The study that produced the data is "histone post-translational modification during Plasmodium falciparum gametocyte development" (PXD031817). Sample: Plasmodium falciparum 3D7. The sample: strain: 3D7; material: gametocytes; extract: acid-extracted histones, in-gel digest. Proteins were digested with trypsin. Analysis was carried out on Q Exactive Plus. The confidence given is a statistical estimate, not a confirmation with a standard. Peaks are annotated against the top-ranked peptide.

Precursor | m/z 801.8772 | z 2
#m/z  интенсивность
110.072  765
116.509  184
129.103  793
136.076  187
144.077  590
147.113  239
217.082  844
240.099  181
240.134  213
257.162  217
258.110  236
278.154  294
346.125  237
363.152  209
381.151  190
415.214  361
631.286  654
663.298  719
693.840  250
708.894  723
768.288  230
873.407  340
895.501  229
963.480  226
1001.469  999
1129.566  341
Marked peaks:
147.113 → y1
278.154 → y2
415.214 → y3
631.286 → y5
873.407 → y7
1001.469 → y8
1129.566 → y9
693.840 → y11^2+
217.082 → b2
346.125 → b3
663.298 → b11^2+
129.103 → y1-H2O
240.099 → EQ-H2O internal
257.162 → QK internal
258.110 → EQ internal
110.072 → H immonium
Likeliest peptide: SEEQKQEISEHMK, secure, 99%
Modified residues: none; Chemical formula: C65H107N19O26S; Matched intensity: 71%; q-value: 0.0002; Protein match: CX3CL1-binding protein 1 (CBP1, Q8I2D9); Order taken from the database: S1-E2, E7-I8, S9-E10